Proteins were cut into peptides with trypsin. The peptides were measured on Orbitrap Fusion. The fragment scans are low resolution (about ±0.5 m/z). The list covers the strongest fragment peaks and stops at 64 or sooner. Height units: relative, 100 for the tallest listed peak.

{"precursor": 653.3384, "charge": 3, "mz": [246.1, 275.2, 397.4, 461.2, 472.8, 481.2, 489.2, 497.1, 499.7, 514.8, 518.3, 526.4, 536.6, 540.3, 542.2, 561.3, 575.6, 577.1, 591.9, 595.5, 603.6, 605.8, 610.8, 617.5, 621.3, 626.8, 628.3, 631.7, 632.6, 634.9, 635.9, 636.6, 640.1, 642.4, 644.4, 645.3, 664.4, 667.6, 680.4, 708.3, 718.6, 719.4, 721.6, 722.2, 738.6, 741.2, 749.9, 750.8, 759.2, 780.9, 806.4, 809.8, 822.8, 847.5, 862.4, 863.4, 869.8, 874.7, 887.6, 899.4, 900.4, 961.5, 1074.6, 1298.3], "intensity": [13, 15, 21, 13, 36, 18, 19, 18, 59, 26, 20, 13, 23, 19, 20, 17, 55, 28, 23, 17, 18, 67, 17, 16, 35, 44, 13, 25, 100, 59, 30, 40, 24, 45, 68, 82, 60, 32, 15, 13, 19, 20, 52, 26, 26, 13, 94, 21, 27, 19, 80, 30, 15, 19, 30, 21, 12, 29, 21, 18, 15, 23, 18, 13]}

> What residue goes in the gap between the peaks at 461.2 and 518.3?
The interval measures 57.1 and matches glycine (G), residue mass 57.0.

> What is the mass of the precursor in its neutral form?
Mass (neutral) 1956.993 Da, computed as (m/z − 1.00728) × 3.

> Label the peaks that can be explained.
ion	m/z
y14++	749.9
y12++	664.4
y9++	499.7
y16+++	575.6
y16++	862.4
b9	961.5
b5	518.3
b9++ or y13+++	481.2
b4	461.2

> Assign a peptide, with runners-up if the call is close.
SFILGLSSRPPNPENDSK
Posterior probability: 0.99

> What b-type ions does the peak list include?
b4, b5 and b9.

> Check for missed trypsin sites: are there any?
No.